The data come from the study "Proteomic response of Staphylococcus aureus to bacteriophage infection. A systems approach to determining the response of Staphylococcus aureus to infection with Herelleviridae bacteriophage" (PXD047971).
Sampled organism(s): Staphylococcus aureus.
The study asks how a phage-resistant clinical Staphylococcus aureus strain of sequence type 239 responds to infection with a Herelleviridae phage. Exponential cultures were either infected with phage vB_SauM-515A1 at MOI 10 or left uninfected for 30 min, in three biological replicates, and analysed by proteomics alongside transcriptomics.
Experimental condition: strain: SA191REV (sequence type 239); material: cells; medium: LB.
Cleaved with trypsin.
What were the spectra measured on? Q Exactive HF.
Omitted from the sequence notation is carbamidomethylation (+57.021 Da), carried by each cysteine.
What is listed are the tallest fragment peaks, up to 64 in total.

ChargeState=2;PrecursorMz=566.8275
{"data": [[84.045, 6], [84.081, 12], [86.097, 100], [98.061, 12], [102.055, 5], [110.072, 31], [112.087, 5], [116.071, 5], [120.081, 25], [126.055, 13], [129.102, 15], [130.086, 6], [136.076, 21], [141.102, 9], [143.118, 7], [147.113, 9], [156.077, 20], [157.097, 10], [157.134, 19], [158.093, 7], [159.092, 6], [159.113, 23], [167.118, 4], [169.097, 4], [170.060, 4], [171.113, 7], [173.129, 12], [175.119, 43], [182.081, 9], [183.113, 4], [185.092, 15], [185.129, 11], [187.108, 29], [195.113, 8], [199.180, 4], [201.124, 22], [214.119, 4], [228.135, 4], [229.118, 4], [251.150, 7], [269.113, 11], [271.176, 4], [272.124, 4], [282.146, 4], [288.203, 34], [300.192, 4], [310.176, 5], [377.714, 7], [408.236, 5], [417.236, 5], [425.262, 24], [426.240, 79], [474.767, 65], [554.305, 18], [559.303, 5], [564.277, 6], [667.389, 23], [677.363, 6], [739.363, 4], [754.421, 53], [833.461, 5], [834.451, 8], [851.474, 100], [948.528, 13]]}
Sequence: LAPPSLEHLR [0.99]
Mods: none
Chemical formula: C51H85N15O14
Precursor mass error: +0.4 ppm
Bonds covered: 8 of 9
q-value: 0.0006
Observed mass: 1131.640 Da
Specificity: one end was not made by the enzyme
Order not shown by the fragments: L1-A2
Assignments: 84.05 -> immonium E-18 | 86.10 -> immonium L/I | 102.06 -> immonium E | 110.07 -> immonium H | 112.09 -> immonium R-17 | 141.10 -> internal AP-28 | 157.10 -> internal PS-28 | 157.13 -> a2 | 158.09 -> y1-17 | 167.12 -> b2-18 | 169.10 -> internal AP | 173.13 -> internal SL-28 | 175.12 -> y1 | 183.11 -> internal SL-18 | 185.09 -> internal PS | 185.13 -> b2 | 195.11 -> internal PP | 201.12 -> internal SL | 251.15 -> internal HL | 271.18 -> y2-17 | 282.15 -> internal PPS | 288.20 -> y2 | 377.71 -> y6(2+) | 408.24 -> y3-17 | 417.24 -> y7-18(2+) | 425.26 -> y3 | 426.24 -> y7(2+) | 474.77 -> y8(2+) | 554.31 -> y4 | 564.28 -> internal PSLEH | 667.39 -> y5 | 677.36 -> internal PSLEHL | 754.42 -> y6 | 833.46 -> y7-18 | 834.45 -> y7-17 | 851.47 -> y7 | 948.53 -> y8